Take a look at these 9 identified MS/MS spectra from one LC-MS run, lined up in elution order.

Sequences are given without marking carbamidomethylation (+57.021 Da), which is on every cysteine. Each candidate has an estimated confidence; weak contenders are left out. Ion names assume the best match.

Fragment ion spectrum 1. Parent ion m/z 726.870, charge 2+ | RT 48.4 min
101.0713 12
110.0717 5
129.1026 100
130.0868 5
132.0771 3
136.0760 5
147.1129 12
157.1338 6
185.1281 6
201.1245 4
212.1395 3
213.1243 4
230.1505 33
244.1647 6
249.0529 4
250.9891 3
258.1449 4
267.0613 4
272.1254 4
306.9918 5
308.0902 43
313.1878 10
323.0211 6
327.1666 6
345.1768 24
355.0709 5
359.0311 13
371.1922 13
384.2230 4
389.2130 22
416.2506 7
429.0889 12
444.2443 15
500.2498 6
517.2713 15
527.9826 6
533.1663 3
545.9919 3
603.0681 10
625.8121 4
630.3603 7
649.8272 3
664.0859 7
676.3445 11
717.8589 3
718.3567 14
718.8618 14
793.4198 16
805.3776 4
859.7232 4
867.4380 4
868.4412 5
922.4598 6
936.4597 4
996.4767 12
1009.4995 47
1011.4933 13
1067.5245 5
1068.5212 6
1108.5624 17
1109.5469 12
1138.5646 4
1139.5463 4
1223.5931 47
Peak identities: 147.11 [y1 +K], 389.21 [y3 +NQ], 517.27 [y4 +Q], 630.36 [y5 +L], 793.42 [y6 +Y], 922.46 [y7 +E], 1009.50 [y8 +S], 1108.56 [y9 +V], 1223.59 [y10 +D], 676.34 [y11++ +K], 230.15 [b2 +TK], 345.18 [b3 +D], 444.24 [b4 +V], 936.46 [b8], 129.10 [y1-H2O], 130.09 [y1-NH3], 258.14 [y2-NH3], 500.25 [y4-NH3], 212.14 [b2-H2O], 213.12 [b2-NH3], 327.17 [b3-H2O], 805.38 [b7-H2O], 416.25 [a4], 717.86 [precursor-H2O++], 718.36 [precursor-NH3++], 101.07 [imm(Q)], 136.08 [imm(Y)], 718.86 [precursor-NH3++ iso1]
Best match: TKDVSEYLQNQK (confidence 99%)
Formula: C62H101N17O23
Cleavages seen: 10 of 11
Protein match: Phospholipase B-like (IscW_ISCW012107, B7QEB2)

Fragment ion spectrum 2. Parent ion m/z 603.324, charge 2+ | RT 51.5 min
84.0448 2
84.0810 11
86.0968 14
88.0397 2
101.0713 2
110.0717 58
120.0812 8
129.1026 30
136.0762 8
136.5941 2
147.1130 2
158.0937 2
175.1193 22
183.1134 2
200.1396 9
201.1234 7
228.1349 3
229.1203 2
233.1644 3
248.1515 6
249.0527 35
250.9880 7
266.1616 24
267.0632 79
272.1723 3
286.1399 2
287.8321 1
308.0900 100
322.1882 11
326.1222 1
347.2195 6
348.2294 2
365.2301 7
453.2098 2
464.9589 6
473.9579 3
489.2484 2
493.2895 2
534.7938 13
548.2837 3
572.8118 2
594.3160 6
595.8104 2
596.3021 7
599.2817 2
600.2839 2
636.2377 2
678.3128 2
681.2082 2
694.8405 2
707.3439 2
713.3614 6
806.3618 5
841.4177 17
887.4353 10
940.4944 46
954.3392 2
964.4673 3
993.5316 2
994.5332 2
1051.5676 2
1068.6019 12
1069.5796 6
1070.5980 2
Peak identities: 175.12 [y1 +R], 453.21 [y3 +YD], 600.28 [y4 +F], 713.36 [y5 +L], 841.42 [y6 +Q], 940.49 [y7 +V], 534.79 [y8++ +K], 266.16 [b2 +HK], 365.23 [b3 +V], 493.29 [b4 +Q], 158.09 [y1-NH3], 1051.57 [y8-NH3], 248.15 [b2-H2O], 347.22 [b3-H2O], 594.32 [precursor-H2O++], 200.14 [int(VQ-CO)], 228.13 [int(VQ)], 84.04 [imm(Q-NH3)], 84.08 [imm(K-NH3)], 86.10 [imm(L/I)], 88.04 [imm(D)], 101.07 [imm(Q)], 110.07 [imm(H)], 120.08 [imm(F)], 136.08 [imm(Y)]
Best match: HKVQLFYDR (confidence 99%)
Formula: C56H84N16O14
Cleavages seen: 7 of 8

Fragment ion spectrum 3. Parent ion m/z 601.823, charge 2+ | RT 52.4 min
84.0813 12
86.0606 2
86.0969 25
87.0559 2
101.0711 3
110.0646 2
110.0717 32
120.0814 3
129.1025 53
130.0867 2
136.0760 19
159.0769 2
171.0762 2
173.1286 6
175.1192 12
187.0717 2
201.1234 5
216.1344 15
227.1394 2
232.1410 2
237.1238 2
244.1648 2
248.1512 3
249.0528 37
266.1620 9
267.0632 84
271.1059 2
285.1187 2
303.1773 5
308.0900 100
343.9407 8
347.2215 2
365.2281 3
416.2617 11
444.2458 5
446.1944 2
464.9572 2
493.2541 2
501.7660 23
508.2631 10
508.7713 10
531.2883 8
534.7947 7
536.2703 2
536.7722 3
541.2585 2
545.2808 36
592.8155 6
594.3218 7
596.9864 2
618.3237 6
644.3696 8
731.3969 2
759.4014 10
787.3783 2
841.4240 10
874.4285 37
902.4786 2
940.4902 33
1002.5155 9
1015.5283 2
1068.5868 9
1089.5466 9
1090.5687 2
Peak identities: 175.12 [y1 +R], 232.14 [y2 +G], 303.18 [y3 +A], 416.26 [y4 +I], 531.29 [y5 +D], 644.37 [y6 +L], 759.40 [y7 +D], 874.43 [y8 +D], 1002.52 [y9 +K], 501.77 [y9++], 1089.55 [y10 +S], 545.28 [y10++], 201.12 [b2 +IS], 444.25 [b4 +KD], 787.38 [b7 +DLD], 493.25 [y9-NH3++], 536.27 [y10-H2O++], 536.77 [y10-NH3++], 541.26 [b5-H2O], 173.13 [a2], 592.82 [precursor-H2O++], 84.08 [imm(K-NH3)], 86.10 [imm(L/I)]
Best match: ISKDDLDIAGR (confidence 99%)
Formula: C50H87N15O19
Cleavages seen: 10 of 10
Protein match: Peroxinectin, putative (IscW_ISCW007552, B7PUM7)

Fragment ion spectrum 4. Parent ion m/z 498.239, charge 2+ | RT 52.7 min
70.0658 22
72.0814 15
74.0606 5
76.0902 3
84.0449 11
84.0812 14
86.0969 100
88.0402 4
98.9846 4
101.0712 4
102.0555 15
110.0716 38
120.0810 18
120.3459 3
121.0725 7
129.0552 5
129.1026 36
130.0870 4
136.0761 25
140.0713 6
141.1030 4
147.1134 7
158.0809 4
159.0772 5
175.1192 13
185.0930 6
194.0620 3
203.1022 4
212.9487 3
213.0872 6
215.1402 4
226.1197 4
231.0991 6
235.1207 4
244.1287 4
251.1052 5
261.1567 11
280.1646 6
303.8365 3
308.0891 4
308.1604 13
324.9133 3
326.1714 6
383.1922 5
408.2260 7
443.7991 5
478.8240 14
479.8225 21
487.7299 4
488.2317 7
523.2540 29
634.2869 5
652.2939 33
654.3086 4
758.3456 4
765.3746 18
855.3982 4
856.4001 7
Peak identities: 147.11 [y1 +K], 261.16 [y2 +N], 408.23 [y3 +F], 523.25 [y4 +D], 652.29 [y5 +E], 765.37 [y6 +L], 383.19 [y6++], 231.10 [b2 +ET], 129.10 [y1-H2O], 130.09 [y1-NH3], 244.13 [y2-NH3], 634.29 [y5-H2O], 213.09 [b2-H2O], 326.17 [b3-H2O], 102.06 [a1], 203.10 [a2], 215.14 [int(TL)], 74.06 [imm(T)], 84.04 [imm(E-H2O)], 84.08 [imm(K-NH3)], 86.10 [imm(L/I)], 88.04 [imm(D)], 120.08 [imm(F)]
Best match: ETLEDFNK (confidence 99%)
Formula: C43H66N10O17
Cleavages seen: 6 of 7
Protein match: Putative secreted metalloprotease (A0A4D5RAJ8)

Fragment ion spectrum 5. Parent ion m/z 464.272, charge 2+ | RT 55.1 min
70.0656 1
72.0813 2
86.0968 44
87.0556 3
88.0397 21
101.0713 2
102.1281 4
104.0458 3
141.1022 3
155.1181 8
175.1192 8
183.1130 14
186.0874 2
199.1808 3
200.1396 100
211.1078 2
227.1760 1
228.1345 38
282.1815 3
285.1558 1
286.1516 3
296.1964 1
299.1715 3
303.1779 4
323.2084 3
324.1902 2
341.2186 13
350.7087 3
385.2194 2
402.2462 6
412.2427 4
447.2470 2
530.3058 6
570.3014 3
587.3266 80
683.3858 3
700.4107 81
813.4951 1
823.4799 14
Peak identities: 175.12 [y1 +R], 303.18 [y2 +Q], 402.25 [y3 +V], 530.31 [y4 +Q], 587.33 [y5 +G], 700.41 [y6 +L], 350.71 [y6++], 813.50 [y7 +L], 228.13 [b2 +NL], 341.22 [b3 +L], 286.15 [y2-NH3], 385.22 [y3-NH3], 570.30 [y5-NH3], 683.39 [y6-NH3], 211.11 [b2-NH3], 323.21 [b3-H2O], 324.19 [b3-NH3], 87.06 [a1], 200.14 [a2], 186.09 [int(GQ)], 199.18 [int(LL-CO)], 227.18 [int(LL)], 285.16 [int(GQV)], 299.17 [int(LGQ)], 72.08 [imm(V)], 86.10 [imm(L/I)], 101.07 [imm(Q)]
Best match: NLLGQVQR (confidence 99%)
Formula: C39H70N14O12
Cleavages seen: 7 of 7
Protein match: Hemelipoglycoprotein, putative (IscW_ISCW021709, B7Q406)

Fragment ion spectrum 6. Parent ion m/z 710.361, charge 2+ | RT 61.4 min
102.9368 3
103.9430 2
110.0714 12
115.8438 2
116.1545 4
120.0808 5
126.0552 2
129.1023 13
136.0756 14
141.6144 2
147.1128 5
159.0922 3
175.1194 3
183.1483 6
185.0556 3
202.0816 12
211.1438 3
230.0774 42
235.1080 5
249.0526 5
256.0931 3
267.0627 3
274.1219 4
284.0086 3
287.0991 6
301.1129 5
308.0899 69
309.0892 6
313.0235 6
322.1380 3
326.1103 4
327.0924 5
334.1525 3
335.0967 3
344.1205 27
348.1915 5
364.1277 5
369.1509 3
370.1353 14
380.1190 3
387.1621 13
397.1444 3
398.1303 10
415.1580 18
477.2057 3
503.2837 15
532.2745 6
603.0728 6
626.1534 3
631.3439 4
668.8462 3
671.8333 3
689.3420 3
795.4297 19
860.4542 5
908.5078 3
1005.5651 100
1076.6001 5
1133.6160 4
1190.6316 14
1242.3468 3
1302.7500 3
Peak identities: 147.11 [y1 +K], 795.43 [y7], 908.51 [y8 +I], 1005.57 [y9 +P], 503.28 [y9++], 1076.60 [y10 +A], 1133.62 [y11 +G], 1190.63 [y12 +G], 230.08 [b2 +ND], 287.10 [b3 +G], 344.12 [b4 +G], 415.16 [b5 +A], 129.10 [y1-H2O], 326.11 [b4-H2O], 327.09 [b4-NH3], 397.14 [b5-H2O], 398.13 [b5-NH3], 202.08 [a2], 387.16 [a5], 183.15 [int(PI-CO)], 211.14 [int(PI)], 301.11 [int(DGGA)], 322.14 [int(TGY)], 532.27 [int(PITGY)], 631.34 [int(PITGYV)], 136.08 [imm(Y)]
Best match: NDGGAPITGYVVEK (confidence 99%)
Formula: C62H98N16O22
Cleavages seen: 7 of 13
Protein match: Putative receptor mediating netrin-dependent axon guidance (A0A4D5S1A1)

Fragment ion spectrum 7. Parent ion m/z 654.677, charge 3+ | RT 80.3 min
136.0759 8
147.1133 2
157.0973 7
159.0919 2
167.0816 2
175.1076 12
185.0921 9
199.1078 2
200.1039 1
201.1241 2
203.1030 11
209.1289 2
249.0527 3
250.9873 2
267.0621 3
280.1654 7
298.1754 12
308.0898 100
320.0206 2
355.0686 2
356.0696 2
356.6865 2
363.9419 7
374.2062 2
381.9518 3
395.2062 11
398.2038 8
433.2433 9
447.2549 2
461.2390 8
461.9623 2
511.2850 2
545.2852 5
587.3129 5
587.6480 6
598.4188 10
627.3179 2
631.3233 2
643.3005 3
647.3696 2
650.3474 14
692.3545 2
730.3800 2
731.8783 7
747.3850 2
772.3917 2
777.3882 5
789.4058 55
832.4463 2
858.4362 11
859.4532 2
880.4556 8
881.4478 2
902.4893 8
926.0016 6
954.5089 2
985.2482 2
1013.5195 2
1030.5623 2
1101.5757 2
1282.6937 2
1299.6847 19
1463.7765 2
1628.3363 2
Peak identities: 147.11 [y1 +K], 545.29 [y4 +HNF], 692.35 [y5 +F], 789.41 [y6 +P], 395.21 [y6++], 902.49 [y7 +I], 1101.58 [y9 +AQ], 1299.68 [y11 +PT], 650.35 [y11++], 731.88 [y12++ +Y], 880.46 [y15++ +PSL], 587.31 [y15+++], 203.10 [b2 +TT], 1013.52 [y8-NH3], 185.09 [b2-H2O], 175.11 [a2], 199.11 [int(TP)], 200.10 [int(AQ)], 201.12 [int(SL)], 280.17 [int(PSL-H2O)], 298.18 [int(PSL)], 374.21 [int(LYP)], 398.20 [int(PTAQ)], 461.24 [int(PSLY)], 511.29 [int(PTAQI)], 643.30 [int(PFHNF)], 136.08 [imm(Y)], 587.65 [y15+++ iso1]
Best match: TTPSLYPTAQIPFHNFK (confidence 99%)
Formula: C93H136N22O25
Cleavages seen: 9 of 16
Protein match: Putative salivary secreted protein (A0A4D5RHC0)

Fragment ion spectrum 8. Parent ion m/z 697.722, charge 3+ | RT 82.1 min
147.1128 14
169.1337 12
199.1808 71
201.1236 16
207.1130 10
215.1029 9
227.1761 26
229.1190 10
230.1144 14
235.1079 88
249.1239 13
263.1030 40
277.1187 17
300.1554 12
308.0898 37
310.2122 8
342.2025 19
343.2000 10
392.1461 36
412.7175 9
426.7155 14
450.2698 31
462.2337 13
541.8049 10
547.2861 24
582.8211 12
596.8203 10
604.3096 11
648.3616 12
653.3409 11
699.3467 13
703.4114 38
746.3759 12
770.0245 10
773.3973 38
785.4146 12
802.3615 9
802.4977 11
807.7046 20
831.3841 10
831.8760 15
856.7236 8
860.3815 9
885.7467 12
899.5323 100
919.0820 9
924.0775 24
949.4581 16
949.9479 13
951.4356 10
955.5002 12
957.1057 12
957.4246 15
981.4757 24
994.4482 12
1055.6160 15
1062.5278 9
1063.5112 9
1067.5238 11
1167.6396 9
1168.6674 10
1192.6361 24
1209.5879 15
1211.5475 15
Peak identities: 703.41 [y6], 899.53 [y8 +PV], 450.27 [y8++], 1055.62 [y10 +GV], 426.72 [b8++], 462.23 [b9++ +A], 547.29 [b11++ +LG], 1192.64 [b12 +V], 596.82 [b12++], 343.20 [y6-H2O++]
Best match: GSDVDKLHALGVPVSTLLNR (confidence 90%)
Formula: C91H155N27O29
Cleavages seen: 6 of 19

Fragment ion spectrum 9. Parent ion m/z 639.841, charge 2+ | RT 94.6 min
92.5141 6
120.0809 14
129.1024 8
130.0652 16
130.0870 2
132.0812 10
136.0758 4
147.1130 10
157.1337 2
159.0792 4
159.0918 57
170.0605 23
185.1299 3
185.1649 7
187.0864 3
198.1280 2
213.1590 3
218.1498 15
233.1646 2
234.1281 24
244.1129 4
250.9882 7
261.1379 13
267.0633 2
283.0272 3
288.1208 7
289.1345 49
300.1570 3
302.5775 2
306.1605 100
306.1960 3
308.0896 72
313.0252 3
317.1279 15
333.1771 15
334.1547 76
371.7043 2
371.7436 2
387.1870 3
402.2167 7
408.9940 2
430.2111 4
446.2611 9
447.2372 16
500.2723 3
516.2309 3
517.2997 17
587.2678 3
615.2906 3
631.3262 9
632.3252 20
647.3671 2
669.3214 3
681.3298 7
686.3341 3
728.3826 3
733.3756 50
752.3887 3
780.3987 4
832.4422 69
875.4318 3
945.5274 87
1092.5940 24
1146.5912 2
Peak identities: 147.11 [y1 +K], 218.15 [y2 +A], 333.18 [y3 +D], 446.26 [y4 +L], 517.30 [y5 +A], 632.33 [y6 +D], 733.38 [y7 +T], 832.44 [y8 +V], 945.53 [y9 +I], 1092.59 [y10 +F], 334.15 [b2 +WF], 447.24 [b3 +I], 129.10 [y1-H2O], 130.09 [y1-NH3], 500.27 [y5-NH3], 306.16 [a2], 631.33 [precursor-NH3++], 157.13 [int(AL-CO)], 185.13 [int(AL)], 185.16 [int(IV-CO)], 213.16 [int(IV)], 288.12 [int(TDA)], 300.16 [int(DAL)], 387.19 [int(VTDA)], 120.08 [imm(F)], 159.09 [imm(W)]
Best match: WFIVTDALDAK (confidence 99%)
Formula: C61H91N13O17
Cleavages seen: 10 of 10
Protein match: Putative secreted protein (Q4PMG2)

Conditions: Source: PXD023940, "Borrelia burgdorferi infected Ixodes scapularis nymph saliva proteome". Sample conditions: organism: Ixodes scapularis; material: saliva. The peptides come from proteins digested with trypsin. Run on Q Exactive.